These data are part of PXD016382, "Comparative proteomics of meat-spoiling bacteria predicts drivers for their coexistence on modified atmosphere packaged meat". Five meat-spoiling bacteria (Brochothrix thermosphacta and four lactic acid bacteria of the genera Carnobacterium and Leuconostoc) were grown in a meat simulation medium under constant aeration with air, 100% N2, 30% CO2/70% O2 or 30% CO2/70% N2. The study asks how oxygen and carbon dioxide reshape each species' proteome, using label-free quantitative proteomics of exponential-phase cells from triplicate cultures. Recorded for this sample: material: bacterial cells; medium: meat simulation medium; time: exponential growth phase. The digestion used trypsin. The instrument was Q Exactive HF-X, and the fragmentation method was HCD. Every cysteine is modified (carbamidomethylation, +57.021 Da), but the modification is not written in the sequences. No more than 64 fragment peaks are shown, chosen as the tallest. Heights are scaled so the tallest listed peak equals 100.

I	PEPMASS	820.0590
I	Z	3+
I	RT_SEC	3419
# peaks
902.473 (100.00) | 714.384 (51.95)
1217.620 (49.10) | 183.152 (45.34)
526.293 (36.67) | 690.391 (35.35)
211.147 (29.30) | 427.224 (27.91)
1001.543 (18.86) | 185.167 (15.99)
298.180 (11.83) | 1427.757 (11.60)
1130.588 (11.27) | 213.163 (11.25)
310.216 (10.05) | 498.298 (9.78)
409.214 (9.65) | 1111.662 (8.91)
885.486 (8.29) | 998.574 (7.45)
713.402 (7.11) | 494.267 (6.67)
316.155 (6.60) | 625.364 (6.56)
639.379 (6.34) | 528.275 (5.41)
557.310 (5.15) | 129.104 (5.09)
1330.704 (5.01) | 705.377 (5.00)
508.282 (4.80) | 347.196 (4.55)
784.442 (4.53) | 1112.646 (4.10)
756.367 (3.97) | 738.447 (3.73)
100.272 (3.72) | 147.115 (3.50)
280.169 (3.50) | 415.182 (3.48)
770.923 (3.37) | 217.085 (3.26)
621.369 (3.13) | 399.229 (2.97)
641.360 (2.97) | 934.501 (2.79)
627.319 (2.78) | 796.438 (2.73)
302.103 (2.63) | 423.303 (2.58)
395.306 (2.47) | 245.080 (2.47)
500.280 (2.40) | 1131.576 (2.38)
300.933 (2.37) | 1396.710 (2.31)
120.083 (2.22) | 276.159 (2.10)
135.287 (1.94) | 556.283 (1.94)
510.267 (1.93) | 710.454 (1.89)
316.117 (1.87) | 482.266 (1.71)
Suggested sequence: DEAM[Oxidation]EWGVKPGDMVTPYIEFK
Match confidence: outside chance
Other candidates: DEAMEWGVKPGDM[Oxidation]VTPYIEFK - outside chance
The peaks do not settle the modification site.
Measured neutral mass: 2457.155 Da
Peak annotations, taking the likeliest candidate: imm. F = 120.083; y1-18 = 129.104; y1 = 147.115; a2 = 217.085; b2 = 245.080; b3 = 316.117; y6 = 796.438